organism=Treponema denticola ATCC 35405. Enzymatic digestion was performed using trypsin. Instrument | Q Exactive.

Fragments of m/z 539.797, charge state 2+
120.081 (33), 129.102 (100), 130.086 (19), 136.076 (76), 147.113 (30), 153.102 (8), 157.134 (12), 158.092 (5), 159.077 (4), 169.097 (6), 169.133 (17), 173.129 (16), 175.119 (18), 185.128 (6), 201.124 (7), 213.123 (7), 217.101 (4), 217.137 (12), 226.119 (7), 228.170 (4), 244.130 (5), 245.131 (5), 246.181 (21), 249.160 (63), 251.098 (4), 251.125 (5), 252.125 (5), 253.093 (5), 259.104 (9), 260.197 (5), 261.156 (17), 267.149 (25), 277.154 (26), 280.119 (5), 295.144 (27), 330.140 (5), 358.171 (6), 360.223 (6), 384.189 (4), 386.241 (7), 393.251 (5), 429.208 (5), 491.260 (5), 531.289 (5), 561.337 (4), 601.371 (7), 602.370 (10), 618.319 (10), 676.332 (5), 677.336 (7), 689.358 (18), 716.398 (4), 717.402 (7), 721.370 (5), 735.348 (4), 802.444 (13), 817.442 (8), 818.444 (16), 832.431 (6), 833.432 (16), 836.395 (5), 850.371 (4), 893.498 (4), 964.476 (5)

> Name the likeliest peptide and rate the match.
IYLASGNVNK - high, 99%

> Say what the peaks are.
129.102 -> y1-H2O, 130.086 -> y1-NH3, 136.076 -> imm. Y, 147.113 -> y1, 244.130 -> y2-NH3, 249.160 -> a2, 259.104 -> internal SGN, 261.156 -> y2, 277.154 -> b2, 330.140 -> internal ASGN, 358.171 -> internal SGNV, 360.223 -> y3, 531.289 -> y5, 618.319 -> y6, 689.358 -> y7, 802.444 -> y8, 818.444 -> b8

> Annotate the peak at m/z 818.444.
The peak at m/z 818.444 is the ion b8, which here means the first 8 residues (IYLASGNV), charge 1+.